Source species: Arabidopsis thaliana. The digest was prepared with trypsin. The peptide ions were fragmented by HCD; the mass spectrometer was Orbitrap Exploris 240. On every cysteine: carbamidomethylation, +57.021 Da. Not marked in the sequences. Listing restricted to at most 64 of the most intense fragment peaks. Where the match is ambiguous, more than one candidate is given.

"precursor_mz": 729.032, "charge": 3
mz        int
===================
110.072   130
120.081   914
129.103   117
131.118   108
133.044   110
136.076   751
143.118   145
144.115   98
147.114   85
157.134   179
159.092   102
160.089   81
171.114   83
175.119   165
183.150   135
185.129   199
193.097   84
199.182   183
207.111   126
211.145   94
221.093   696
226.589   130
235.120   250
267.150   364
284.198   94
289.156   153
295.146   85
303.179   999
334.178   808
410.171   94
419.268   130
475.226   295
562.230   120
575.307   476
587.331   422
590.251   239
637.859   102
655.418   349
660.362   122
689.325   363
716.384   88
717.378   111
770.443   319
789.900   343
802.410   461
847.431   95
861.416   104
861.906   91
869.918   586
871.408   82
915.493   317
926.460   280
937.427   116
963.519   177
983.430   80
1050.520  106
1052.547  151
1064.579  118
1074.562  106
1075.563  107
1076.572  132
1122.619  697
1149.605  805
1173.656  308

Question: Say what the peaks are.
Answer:
Imm-H: 110.072
Imm-C(cam): 133.044
Imm-Y: 136.076
int GL-CO: 143.118
int GL: 171.114
y1: 175.119
int LP-CO: 183.150
a2: 193.097
int LP: 211.145
b2: 221.093
int PH: 235.120
int GLL: 284.198
y2: 303.179
b3: 334.178
y4: 475.226
y10^2: 575.307
y5: 590.251
y12^2: 660.362
y6: 689.325
y15^2: 789.900
y7: 802.410
y16^2: 869.918
y8: 915.493
y17^2: 926.460
y9: 1052.547
y10: 1149.605

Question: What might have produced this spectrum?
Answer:
1) YGLLCGSDGLPHLIVN[+0.9840]GDQR (99%)

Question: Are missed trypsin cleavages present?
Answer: There are none.

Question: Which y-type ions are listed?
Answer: y1, y2, y4, y5, y6, y7, y8, y9, y10, y12, y15, y16 and y17.

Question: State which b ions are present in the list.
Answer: b2 and b3.